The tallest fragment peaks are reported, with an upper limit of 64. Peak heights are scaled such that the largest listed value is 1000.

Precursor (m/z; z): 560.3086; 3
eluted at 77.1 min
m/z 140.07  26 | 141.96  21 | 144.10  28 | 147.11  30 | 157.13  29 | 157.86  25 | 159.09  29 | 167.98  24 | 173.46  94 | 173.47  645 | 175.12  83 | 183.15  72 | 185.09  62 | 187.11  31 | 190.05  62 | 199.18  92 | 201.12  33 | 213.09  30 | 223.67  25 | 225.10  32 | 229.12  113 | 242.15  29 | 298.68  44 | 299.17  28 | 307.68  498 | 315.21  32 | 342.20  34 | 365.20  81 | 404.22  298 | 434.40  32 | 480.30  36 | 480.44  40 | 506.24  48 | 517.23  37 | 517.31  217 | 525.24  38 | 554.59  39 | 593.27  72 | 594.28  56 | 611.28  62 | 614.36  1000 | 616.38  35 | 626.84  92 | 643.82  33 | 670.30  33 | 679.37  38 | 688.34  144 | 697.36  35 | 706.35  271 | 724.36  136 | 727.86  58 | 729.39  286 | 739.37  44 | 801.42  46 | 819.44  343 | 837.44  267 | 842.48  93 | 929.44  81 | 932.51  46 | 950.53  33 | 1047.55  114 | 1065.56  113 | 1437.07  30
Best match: ETGVHSLLIDPLTQR
Match probability: 99%
Modified residues: none
Theoretical neutral mass: 1677.9050 Da
Mass error: -0.6 ppm
Share of listed intensity explained: 66%
Measured neutral mass: 1677.904 Da
Peak assignments: 175.12 [y1]; 201.12 [int SL]; 213.09 [b2-H2O]; 225.10 [int HS]; 229.12 [int ID]; 298.68 [y5-H2O++]; 299.17 [y5-NH3++]; 307.68 [y5++]; 342.20 [int LID]; 365.20 [y6++]; 404.22 [y3]; 506.24 [b5-H2O]; 517.31 [y4]; 593.27 [b6-H2O]; 611.28 [b6]; 614.36 [y5]; 706.35 [b7-H2O]; 724.36 [b7]; 729.39 [y6]; 819.44 [b8-H2O]; 837.44 [b8]; 842.48 [y7]; 932.51 [b9-H2O]; 950.53 [b9]; 1047.55 [b10-H2O]; 1065.56 [b10]

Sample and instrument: Derived from Sus scrofa. The sample: material: vocal fold; treatment: decellularized. The proteins had been digested by trypsin. MS/MS acquired on Orbitrap Fusion.